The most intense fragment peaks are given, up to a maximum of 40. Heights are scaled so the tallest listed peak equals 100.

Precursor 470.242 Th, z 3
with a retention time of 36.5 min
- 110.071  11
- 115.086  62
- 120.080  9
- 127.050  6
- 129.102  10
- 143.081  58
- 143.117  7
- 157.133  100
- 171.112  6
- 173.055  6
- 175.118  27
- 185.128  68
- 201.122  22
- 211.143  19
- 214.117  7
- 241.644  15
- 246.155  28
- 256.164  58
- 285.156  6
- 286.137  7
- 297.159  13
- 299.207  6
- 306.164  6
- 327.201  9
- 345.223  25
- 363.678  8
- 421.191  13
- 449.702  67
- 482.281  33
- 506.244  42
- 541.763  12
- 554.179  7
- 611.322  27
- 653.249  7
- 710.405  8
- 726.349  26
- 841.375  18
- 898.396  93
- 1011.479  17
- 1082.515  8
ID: AALAALGDDEHVAR [99%]
Formula: C59H97N19O21 | Matched intensity: 90% | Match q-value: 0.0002 | Source protein: Histidinol-phosphate aminotransferase (hisC, A0A0K2G736) | Residues: 262-275 | Species: Nitrospira moscoviensis | Neutral mass: 1407.704 Da
Fragment annotation:
| m/z | ion |
|---|---|
| 110.071 | Imm-H |
| 115.086 | a(2) |
| 143.081 | b(2) |
| 143.117 | LG-CO internal |
| 157.133 | AL-CO internal |
| 171.112 | LG internal |
| 173.055 | GD internal |
| 175.118 | y(1) |
| 185.128 | AL internal |
| 241.644 | y(4)++ |
| 246.155 | y(2) |
| 256.164 | b(3) |
| 286.137 | LGD internal |
| 297.159 | y(5)-H2O++ |
| 299.207 | a(4) |
| 306.164 | y(5)++ |
| 327.201 | b(4) |
| 345.223 | y(3) |
| 363.678 | y(6)++ |
| 421.191 | y(7)++ |
| 449.702 | y(8)++ |
| 482.281 | y(4) |
| 506.244 | y(9)++ |
| 541.763 | y(10)++ |
| 611.322 | y(5) |
| 726.349 | y(6) |
| 841.375 | y(7) |
| 898.396 | y(8) |
| 1011.479 | y(9) |
| 1082.515 | y(10) |

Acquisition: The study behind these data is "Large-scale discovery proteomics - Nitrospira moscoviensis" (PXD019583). Sampled organism(s): Nitrospira moscoviensis. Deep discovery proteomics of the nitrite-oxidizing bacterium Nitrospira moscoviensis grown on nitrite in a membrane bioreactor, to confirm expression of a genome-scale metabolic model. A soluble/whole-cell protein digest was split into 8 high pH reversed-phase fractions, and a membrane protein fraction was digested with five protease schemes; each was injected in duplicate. The sample: run type: fraction series; strain: M-1; genome: NZ_CP011801.1; material: cells; medium: NOB mineral salts medium with nitrite; setting: membrane bioreactor, steady state; extract: soluble protein fraction, high pH reversed-phase fractionated; fraction: high pH fraction 2. The peptides result from digestion with trypsin. Measured on Q Exactive.